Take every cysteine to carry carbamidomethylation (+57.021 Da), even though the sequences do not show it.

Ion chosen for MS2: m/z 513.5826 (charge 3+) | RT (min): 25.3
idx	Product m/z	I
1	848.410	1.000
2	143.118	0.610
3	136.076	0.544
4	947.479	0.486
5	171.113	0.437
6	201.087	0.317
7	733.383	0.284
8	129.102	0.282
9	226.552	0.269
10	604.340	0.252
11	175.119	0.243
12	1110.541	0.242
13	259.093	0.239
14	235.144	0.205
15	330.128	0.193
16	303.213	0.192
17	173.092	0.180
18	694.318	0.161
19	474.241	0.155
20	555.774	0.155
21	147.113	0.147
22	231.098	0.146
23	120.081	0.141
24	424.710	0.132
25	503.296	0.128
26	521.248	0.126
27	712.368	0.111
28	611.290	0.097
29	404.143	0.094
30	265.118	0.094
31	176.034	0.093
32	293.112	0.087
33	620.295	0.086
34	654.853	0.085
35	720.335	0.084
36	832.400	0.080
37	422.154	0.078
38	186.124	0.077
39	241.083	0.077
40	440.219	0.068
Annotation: 175.119 (y1 +R), 303.213 (y2 +K), 503.296 (y4 +AE), 604.340 (y5 +T), 733.383 (y6 +E), 848.410 (y7 +D), 424.710 (y7++), 947.479 (y8 +V), 474.241 (y8++), 1110.541 (y9 +Y), 555.774 (y9++), 620.295 (y10++ +E), 720.335 (y12++ +AE), 171.113 (b2 +VA), 611.290 (y10-H2O++), 143.118 (a2), 173.092 (int. TA), 201.087 (int. AE), 231.098 (int. ET), 241.083 (int. EE-H2O), 259.093 (int. EE), 265.118 (int. EY-CO), 293.112 (int. EY), 330.128 (int. AEE), 404.143 (int. EEY-H2O), 422.154 (int. EEY), 136.076 (Imm-Y)
Top candidate: VAEEYVDETAEKR
Probability correct: 0.99
Calculated mass: 1537.7260 Da
Error: -0.0 ppm
Explained intensity: 78%
Bond coverage: 11 of 12
Protein match: Valine--tRNA ligase (valS, H9UBI1)

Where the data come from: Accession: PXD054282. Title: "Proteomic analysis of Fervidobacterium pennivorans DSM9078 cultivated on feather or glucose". Organism(s): Fervidobacterium pennivorans DSM 9078. The sample: strain: DSM 9078; genome: CP003260. Digestion: trypsin. The measurements were made on Orbitrap Exploris 480.